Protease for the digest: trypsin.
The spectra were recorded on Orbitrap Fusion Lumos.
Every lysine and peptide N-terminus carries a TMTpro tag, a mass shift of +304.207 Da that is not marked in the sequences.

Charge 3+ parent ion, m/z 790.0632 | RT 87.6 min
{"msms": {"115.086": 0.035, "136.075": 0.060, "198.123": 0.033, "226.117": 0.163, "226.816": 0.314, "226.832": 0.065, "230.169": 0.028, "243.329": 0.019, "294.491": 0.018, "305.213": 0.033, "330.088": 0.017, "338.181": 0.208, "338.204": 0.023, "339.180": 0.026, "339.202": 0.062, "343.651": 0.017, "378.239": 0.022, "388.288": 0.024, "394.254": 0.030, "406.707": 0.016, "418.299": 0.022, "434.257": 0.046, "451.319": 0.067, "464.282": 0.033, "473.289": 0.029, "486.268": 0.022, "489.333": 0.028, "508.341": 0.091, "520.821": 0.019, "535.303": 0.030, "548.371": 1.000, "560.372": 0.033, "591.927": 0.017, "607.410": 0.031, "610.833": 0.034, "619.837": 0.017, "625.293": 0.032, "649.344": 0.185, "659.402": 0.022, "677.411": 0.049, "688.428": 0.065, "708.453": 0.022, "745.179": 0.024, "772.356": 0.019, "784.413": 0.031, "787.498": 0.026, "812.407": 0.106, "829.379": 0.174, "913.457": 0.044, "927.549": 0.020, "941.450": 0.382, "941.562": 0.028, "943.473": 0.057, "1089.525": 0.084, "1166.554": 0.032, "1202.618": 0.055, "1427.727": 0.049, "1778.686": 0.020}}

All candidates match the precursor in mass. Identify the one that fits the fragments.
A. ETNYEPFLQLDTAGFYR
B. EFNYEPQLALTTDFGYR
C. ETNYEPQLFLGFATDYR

Select C (ETNYEPQLFLGFATDYR). Matched b and y ions by option: 8 for A, 2 for B and 13 for C.

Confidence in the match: 99%
Annotated peaks: 136.075: imm Y | 305.213: cleaved tag | 338.181: y2 | 339.202: internal PQL | 434.257: b1 | 486.268: internal PQLF | 535.303: b2 | 625.293: y5 | 649.344: b3 | 772.356: y6 | 784.413: a4 | 812.407: b4 | 829.379: y7 | 913.457: a5 | 941.450: b5 | 1089.525: y9 | 1166.554: b7 | 1202.618: y10 | 1427.727: y12